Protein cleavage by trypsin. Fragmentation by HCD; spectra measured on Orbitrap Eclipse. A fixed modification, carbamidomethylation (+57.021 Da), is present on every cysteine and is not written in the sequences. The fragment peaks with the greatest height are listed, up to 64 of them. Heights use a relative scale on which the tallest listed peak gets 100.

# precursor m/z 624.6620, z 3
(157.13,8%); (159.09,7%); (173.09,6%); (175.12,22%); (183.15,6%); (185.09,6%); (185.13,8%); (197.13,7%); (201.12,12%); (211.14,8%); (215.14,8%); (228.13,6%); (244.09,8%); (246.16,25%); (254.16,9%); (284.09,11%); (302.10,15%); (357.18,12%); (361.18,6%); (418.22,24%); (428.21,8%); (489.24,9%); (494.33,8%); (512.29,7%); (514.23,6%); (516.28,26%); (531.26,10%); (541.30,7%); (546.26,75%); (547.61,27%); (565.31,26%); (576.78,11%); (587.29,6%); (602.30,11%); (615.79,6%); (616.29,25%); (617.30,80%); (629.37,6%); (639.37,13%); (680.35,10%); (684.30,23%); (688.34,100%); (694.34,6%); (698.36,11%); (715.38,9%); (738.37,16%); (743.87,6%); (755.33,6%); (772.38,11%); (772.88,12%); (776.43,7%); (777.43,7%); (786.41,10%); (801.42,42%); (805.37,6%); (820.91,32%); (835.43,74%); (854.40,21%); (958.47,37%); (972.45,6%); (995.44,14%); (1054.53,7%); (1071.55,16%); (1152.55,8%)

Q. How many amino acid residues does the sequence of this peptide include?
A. The peptide is 19 residues long.

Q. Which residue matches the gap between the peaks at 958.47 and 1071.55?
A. The residue matching the gap of 113.08 is leucine or isoleucine (L/I), residue mass 113.08.

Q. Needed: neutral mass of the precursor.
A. 1870.964 Da, i.e. (m/z − 1.00728) × 3.

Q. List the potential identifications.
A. ATMNLALAGDILAAGQDAR
How sure: confident, 99%

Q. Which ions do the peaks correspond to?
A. 175.12 (y1+), 246.16 (y2+), 361.18 (y3+), 489.24 (y4+), 546.26 (y5+), 617.30 (y6+), 688.34 (y7+), 801.42 (y8+), 173.09 (b2+), 531.26 (b5+), 602.30 (b6+), 715.38 (b7+), 786.41 (b8+), 958.47 (b10+), 1071.55 (b11+), 514.23 (b5-NH3+), 698.36 (b7-NH3+), 1054.53 (b11-NH3+), 157.13 (int(LA-CO)), 185.13 (int(LA)), 228.13 (int(NL)), 244.09 (int(QD)), 357.18 (int(LAGD))
Probably co-isolated: VPIWDQDIQFLPGSQK (3+, m/z 624.33): 197.13 (b2+), 516.28 (y5+), 629.37 (y6+), 776.43 (y7+), 854.40 (b7+)